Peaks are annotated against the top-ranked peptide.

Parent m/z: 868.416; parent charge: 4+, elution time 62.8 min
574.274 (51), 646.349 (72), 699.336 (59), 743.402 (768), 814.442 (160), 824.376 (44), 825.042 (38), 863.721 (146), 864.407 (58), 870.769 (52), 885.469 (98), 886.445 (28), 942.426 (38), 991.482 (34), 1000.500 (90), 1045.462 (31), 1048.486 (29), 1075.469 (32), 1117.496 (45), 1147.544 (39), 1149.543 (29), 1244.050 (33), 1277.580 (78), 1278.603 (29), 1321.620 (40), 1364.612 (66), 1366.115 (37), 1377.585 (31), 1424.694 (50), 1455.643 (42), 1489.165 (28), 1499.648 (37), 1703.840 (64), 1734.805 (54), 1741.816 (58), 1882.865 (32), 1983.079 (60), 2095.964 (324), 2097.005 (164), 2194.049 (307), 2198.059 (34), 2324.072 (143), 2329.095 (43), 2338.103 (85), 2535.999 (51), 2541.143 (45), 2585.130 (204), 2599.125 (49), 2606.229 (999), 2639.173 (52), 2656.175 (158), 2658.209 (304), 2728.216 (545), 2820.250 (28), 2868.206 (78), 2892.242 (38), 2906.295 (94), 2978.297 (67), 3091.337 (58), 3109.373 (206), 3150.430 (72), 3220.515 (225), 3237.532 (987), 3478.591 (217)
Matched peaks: y7 743.402, b25 2728.216, b19 2095.964, y8 814.442, b21 2324.072, y9 885.469, y10 1000.500, y6 646.349, b25++ 1364.612, b16-CH4SO 1703.840, b19+++ 699.336, b24-H2O 2639.173, y11++ 574.274, b12 1424.694, b22+++ 824.376, y11 1147.544, b26+++ 942.426, b18++ 991.482, b17 1882.865, b19++ 1048.486
Putative peptide: KNHEEEM[Oxidation]LALRGQTGGDVNVEM[Oxidation]DAAPGVDLSR (strong, 90%)
Mods: oxidation on M7 and oxidation on M22
Formula: C141H232N44O54S2
Calculated monoisotopic mass: 3469.6202 Da
Share of listed intensity explained: 33%
Bonds covered: 10 of 31
Protein: Keratin, type I cytoskeletal 16 (KRT16, P08779)
Order not shown by the fragments: K1-G12, Q13-D17, V20-E21, G27-R32

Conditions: Source species: Homo sapiens. Sample details: material: esophageal biopsy. Digestion: trypsin. Source instrument: timsTOF Pro 2.